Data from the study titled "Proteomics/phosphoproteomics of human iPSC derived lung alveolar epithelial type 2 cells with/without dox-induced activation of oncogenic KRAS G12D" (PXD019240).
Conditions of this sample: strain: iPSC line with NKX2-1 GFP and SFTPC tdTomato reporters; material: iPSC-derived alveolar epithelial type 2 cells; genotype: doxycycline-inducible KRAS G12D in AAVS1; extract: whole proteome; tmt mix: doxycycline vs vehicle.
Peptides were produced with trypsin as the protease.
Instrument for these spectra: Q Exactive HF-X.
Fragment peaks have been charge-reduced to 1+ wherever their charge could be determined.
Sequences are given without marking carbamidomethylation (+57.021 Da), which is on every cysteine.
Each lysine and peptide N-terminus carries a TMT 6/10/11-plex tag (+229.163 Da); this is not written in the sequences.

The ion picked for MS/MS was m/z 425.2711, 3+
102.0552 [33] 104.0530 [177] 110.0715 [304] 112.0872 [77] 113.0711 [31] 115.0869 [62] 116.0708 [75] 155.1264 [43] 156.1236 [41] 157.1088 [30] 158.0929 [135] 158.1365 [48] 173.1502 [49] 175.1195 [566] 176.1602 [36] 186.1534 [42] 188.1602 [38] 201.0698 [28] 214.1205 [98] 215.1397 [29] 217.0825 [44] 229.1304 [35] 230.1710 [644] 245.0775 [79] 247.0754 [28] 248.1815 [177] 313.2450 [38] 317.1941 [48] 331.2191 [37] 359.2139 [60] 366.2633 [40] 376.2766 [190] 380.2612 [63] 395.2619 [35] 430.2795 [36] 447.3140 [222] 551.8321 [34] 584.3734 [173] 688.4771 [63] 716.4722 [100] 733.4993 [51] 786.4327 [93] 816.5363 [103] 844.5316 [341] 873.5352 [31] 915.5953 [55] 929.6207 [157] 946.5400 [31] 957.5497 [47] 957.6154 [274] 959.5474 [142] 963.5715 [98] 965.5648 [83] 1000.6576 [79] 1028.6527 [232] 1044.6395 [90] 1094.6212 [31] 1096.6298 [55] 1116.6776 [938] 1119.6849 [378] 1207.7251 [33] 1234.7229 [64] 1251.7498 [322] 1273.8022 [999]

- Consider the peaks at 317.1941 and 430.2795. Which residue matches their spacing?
  The gap is 113.0854, which matches leucine or isoleucine (L/I), residue mass 113.0841.

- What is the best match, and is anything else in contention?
    EKQLAAR	very strong

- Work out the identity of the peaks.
  102.0552	imm(E)
112.0872	imm(R-NH3)
157.1088	y_1-H2O
158.0929	y_1-NH3
175.1195	y_1
229.1304	y_2-NH3
230.1710	intact tag
317.1941	y_3
331.2191	a_1
359.2139	b_1
430.2795	y_4
688.4771	a_2
716.4722	b_2
816.5363	a_3
844.5316	b_3
915.5953	y_6
929.6207	a_4
957.6154	b_4
1000.6576	a_5
1028.6527	b_5
1273.8022	prec

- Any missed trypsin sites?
  Missed sites: 1, after K2.